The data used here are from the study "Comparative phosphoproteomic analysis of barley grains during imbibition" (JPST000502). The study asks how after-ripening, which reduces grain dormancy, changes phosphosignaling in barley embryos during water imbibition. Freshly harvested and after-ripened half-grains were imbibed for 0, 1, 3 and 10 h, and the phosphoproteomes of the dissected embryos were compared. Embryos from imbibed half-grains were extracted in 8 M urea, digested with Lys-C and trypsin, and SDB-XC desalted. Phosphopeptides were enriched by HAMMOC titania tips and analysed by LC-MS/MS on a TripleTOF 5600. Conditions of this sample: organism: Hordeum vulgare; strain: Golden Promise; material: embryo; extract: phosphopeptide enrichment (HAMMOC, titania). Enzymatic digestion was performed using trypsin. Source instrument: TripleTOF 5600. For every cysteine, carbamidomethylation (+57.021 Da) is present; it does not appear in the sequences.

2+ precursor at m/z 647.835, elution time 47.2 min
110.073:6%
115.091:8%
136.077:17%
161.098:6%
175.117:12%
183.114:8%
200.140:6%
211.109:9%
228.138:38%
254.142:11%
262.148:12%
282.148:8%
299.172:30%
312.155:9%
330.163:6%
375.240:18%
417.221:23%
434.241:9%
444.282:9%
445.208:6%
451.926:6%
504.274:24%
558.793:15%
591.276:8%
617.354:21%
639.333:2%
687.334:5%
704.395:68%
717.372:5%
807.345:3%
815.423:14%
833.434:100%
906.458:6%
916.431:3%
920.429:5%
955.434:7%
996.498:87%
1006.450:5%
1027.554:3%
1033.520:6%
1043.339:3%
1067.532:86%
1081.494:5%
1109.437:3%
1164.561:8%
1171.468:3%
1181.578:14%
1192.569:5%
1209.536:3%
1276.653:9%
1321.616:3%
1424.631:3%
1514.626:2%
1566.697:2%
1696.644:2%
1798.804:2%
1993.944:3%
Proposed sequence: LNAYESLELSR
Assignment confidence: firm
Other possibilities: none
Formula: C56H91N15O20; Calculated monoisotopic mass: 1293.6565 Da; Backbone bonds with an ion: 10 of 10; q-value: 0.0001; Neutral mass: 1293.655 Da
Interpreted peaks:
110.073:6% <n/a>
115.091:8% <n/a>
136.077:17% <Imm-Y>
161.098:6% <n/a>
175.117:12% <y1>
183.114:8% <n/a>
200.140:6% <a2>
211.109:9% <b2-NH3>
228.138:38% <b2>
254.142:11% <n/a>
262.148:12% <y2>
282.148:8% <b3-NH3>
299.172:30% <b3>
312.155:9% <internal ESL-H2O>
330.163:6% <internal ESL>
375.240:18% <y3>
417.221:23% <y7 2+>
434.241:9% <n/a>
444.282:9% <n/a>
445.208:6% <b4-NH3>
451.926:6% <n/a>
504.274:24% <y4>
558.793:15% <n/a>
591.276:8% <b5>
617.354:21% <y5>
639.333:2% <parent-NH3 2+>
687.334:5% <n/a>
704.395:68% <y6>
717.372:5% <n/a>
807.345:3% <n/a>
815.423:14% <y7-H2O>
833.434:100% <y7>
906.458:6% <n/a>
916.431:3% <n/a>
920.429:5% <b8>
955.434:7% <n/a>
996.498:87% <y8>
1006.450:5% <n/a>
1027.554:3% <n/a>
1033.520:6% <b9>
1043.339:3% <n/a>
1067.532:86% <y9>
1081.494:5% <n/a>
1109.437:3% <n/a>
1164.561:8% <y10-NH3>
1171.468:3% <n/a>
1181.578:14% <y10>
1192.569:5% <n/a>
1209.536:3% <n/a>
1276.653:9% <n/a>
1321.616:3% <n/a>
1424.631:3% <n/a>
1514.626:2% <n/a>
1566.697:2% <n/a>
1696.644:2% <n/a>
1798.804:2% <n/a>
1993.944:3% <n/a>